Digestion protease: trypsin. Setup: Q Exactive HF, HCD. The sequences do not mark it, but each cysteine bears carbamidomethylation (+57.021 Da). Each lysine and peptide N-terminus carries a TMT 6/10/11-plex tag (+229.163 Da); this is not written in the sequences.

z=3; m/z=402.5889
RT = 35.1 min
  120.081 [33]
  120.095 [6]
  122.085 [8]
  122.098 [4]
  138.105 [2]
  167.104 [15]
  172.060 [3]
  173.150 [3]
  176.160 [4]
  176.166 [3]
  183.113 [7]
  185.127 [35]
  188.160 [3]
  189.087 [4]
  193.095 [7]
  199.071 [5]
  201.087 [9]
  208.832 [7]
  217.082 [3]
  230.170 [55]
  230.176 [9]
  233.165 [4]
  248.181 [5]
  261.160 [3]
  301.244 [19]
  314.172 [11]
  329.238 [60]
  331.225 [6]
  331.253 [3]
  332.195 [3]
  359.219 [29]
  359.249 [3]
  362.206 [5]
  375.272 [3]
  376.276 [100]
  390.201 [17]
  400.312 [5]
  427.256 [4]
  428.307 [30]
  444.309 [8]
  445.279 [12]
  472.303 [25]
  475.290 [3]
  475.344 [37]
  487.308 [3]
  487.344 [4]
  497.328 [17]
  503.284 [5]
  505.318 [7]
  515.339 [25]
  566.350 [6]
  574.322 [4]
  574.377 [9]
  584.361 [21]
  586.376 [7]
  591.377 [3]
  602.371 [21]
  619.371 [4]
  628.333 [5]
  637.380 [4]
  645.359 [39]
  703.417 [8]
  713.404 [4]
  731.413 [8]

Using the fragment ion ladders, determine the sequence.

The neutral mass calculated from the precursor m/z 402.5889 and charge 3+ is 1204.745 Da.

Beginning at a proton (1.007), read the b ions from the N-terminus:
b1 329.238: +328.231 = V with the terminal +229.16
b2 428.307: +99.069 = V
b3 515.339: +87.032 = S
b4 602.371: +87.032 = S
b5 731.413: +129.042 = E
Beyond the last b ion, up to the whole peptide (MH+, less water): 456.33 = a gap, perhaps K(+229.16) + V

Putting the steps together: VVSSE(456.33 Da). This is not a full sequence.

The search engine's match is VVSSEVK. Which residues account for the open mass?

The gap of 456.33 is VK[TMT6plex], calculated 456.326.
Calculated mass 1204.743 Da; observed 1204.745 Da.

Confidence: very high
Ion assignments:
  376.276 y1 +K
  475.344 y2 +V
  329.238 b1 +V
  428.307 b2 +V
  515.339 b3 +S
  602.371 b4 +S
  731.413 b5 +E
  359.249 y1-NH3
  586.376 y3-H2O
  497.328 b3-H2O
  584.361 b4-H2O
  713.404 b5-H2O
  301.244 a1
  400.312 a2
  487.344 a3
  574.377 a4
  703.417 a5
  189.087 int SE-CO
  199.071 int SE-H2O
  217.082 int SE
  230.170 whole tag